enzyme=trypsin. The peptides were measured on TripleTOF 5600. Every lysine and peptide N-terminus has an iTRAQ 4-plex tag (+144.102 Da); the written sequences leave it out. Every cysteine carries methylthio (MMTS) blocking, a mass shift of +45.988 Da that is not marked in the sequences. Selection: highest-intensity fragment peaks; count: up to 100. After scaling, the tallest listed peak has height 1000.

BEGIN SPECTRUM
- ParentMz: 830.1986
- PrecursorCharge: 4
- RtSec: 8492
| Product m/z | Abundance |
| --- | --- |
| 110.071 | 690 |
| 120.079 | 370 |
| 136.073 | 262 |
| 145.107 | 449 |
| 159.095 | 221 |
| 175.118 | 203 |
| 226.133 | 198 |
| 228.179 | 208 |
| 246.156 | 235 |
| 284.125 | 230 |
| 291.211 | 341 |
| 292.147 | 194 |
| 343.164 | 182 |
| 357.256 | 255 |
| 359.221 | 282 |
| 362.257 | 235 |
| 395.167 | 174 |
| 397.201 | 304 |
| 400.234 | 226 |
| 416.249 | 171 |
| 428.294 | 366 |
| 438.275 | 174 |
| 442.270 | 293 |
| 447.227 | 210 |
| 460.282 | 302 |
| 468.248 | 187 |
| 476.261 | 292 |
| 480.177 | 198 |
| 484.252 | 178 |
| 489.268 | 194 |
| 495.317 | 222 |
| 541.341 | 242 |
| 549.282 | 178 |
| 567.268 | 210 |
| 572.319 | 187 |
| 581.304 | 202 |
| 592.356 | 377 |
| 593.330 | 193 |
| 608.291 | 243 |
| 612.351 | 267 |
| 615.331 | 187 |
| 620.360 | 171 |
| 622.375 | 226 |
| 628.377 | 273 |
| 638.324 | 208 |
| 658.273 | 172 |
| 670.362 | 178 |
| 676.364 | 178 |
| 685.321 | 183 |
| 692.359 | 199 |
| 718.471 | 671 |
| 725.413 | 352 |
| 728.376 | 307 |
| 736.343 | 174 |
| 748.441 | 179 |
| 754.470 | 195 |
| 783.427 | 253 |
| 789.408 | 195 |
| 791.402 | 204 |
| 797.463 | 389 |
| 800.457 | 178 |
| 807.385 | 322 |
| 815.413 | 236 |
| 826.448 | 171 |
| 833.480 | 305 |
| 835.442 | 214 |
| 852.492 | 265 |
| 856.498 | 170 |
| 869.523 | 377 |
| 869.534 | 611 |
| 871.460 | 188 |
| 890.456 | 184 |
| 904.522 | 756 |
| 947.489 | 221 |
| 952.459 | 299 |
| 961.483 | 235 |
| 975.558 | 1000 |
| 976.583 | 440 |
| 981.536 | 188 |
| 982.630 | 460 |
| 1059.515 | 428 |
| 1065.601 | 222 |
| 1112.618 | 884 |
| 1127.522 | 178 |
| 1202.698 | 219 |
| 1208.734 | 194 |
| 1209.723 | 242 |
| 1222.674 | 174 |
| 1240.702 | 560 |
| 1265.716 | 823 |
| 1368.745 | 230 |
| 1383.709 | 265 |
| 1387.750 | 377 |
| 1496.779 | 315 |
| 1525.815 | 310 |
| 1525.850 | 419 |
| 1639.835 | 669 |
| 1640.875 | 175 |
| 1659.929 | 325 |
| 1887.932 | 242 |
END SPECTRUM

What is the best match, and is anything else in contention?
IVALRGDLPEGMENPGHFQHAADLVAFIR
Probability correct: 99%
Alternatives: none in contention

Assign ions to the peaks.
imm. H at 110.071, imm. F at 120.079, tag ion at 145.107, y(1) at 175.118, PEG internal at 284.125, b(2) at 357.256, HAAD internal at 395.167, b(3) at 428.294, PGHFQ internal at 567.268, y(6) at 718.471, y(14)++ at 791.402, y(7) at 833.480, b(7)-NH3 at 852.492, b(7) at 869.534, y(8) at 904.522, y(17)++ at 961.483, y(9) at 975.558, b(8) at 982.630, y(10) at 1112.618, b(10) at 1208.734, y(11)-H2O at 1222.674, y(11) at 1240.702, b(11) at 1265.716, y(12) at 1387.750, b(13) at 1525.815, b(14) at 1639.835